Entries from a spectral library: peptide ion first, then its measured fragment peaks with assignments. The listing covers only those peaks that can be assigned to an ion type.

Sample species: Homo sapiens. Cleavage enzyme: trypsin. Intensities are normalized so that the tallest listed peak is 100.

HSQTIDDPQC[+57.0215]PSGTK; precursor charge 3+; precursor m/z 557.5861
874.414	100 <y8>
649.301	74 <y6>
489.270	62 <y5>
797.348	58 <b7>
454.207	39 <b4>
760.335	30 <y7-NH3>
779.339	26 <b7-H2O>
682.320	21 <b6>
226.121	20 <internal PQ>
436.197	20 <b4-H2O>
857.390	19 <y8-NH3>
777.362	18 <y7>
567.294	13 <b5>
632.277	11 <y6-NH3>
225.100	10 <b2>
549.278	10 <b5-H2O>
539.298	9 <a5>
353.160	9 <b3>
392.217	9 <y4>
1022.459	8 <b9>
631.293	7 <y6-H2O>
894.404	7 <b8>
305.184	6 <y3>
471.262	6 <y5-H2O>
386.151	6 <internal PQC[+57.0215]>
664.309	6 <b6-H2O>
147.114	5 <y1>
1104.461	4 <y10>
343.163	4 <internal PSGT>
231.063	4 <internal DD>
185.093	4 <internal PS>
198.125	3 <internal PQ-CO>
245.139	3 <y5++>
759.350	3 <y7-H2O>
341.148	3 <internal DPQ>
218.603	3 <b4-H2O++>
989.448	3 <y9>
Chance of being right: 0.99